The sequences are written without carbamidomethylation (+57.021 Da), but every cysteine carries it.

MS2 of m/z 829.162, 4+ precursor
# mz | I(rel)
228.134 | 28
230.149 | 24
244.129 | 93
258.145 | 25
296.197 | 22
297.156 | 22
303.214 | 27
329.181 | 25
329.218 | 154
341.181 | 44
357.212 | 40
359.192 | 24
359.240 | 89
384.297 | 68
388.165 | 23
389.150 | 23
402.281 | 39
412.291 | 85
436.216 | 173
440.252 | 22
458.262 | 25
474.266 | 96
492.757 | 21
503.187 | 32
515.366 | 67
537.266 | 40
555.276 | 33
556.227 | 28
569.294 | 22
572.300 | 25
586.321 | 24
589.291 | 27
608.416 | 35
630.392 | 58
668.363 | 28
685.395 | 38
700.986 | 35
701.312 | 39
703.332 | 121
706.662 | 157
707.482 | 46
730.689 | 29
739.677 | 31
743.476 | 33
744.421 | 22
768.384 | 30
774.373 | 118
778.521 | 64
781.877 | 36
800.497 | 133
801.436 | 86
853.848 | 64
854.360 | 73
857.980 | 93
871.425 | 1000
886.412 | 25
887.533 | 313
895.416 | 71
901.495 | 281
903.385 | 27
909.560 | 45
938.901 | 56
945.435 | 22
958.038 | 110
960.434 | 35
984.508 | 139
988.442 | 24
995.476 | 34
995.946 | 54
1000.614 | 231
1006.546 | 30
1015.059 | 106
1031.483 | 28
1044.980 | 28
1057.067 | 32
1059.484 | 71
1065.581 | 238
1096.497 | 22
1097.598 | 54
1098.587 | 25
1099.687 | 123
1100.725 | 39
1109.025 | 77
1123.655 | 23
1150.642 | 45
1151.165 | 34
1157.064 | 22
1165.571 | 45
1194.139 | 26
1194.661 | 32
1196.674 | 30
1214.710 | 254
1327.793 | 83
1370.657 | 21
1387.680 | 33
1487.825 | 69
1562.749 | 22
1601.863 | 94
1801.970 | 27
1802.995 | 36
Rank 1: KLGIPVVAMVDTNADPDDIDVIIPANDDAIR with a calcium ion in place of two protons (+37.947 Da); the site is not settled, 90%
Protein: Small ribosomal subunit protein uS2 (rpsB, Q8DS11) | Position in protein: 178-208 | Observed mass: 3312.619 Da
Peak assignments:
871.425: y8
436.216: y8^2+
984.508: y9
703.332: y6
774.373: y7
474.266: y4
359.240: y3
412.291: b4
1109.025: b21^2+
1059.484: b20^2+
384.297: a4
778.521: b8
1097.598: y10
707.482: b7
909.560: b9
1165.571: b22^2+
781.877: b15^2+
608.416: b6
1196.674: y11
556.227: internal PDDID
589.291: y5
988.442: y18^2+
1123.655: b11
1157.064: b22-NH3^2+
296.197: b6-NH3^2+
945.435: b18^2+
1562.749: b15
492.757: y9^2+

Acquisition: Sample: Streptococcus mutans serotype C. Experimental condition: material: cytoplasmic membrane; medium: Terleckyj defined medium; genotype: wild type. Digestion enzyme: trypsin. The mass spectrometer was Q Exactive HF.